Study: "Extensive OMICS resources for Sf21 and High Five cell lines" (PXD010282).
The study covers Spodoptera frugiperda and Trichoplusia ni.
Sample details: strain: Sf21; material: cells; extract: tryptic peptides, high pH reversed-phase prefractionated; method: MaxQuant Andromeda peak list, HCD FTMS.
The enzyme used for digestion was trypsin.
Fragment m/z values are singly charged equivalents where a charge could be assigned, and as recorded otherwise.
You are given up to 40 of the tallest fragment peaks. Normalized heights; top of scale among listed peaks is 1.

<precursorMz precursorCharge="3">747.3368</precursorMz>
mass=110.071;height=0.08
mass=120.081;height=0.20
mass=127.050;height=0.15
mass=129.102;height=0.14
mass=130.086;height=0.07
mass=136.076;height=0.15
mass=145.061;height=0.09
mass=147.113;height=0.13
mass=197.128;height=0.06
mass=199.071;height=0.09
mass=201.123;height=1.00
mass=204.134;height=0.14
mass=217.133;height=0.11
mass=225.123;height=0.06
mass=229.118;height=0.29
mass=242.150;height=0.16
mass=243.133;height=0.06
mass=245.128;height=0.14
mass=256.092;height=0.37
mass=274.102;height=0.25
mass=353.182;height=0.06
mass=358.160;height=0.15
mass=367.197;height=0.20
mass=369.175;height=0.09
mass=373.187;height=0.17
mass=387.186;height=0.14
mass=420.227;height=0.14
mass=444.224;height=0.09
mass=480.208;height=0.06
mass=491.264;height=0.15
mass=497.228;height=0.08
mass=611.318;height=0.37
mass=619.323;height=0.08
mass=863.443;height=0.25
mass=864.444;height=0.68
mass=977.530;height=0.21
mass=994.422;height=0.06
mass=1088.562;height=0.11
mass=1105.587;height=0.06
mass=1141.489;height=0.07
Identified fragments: 147.11 -> y1, 204.13 -> y2, 367.20 -> y3, 611.32 -> y5, 229.12 -> b2, 358.16 -> b3, 129.10 -> y1-H2O, 130.09 -> y1-NH3, 201.12 -> a2, 110.07 -> H immonium, 120.08 -> F immonium, 136.08 -> Y immonium
Match: DIEMFSMC[+57.0215]EHHLVPFYGK
Match probability: 0.90
Other possibilities: none
Formula: C101H146N24O28S3 | Calculated mass: 2238.9901 Da | Precursor error: -0.7 ppm | Share of listed intensity explained: 42% | Order not shown by the fragments: D1-I2, M4-V13, P14-F15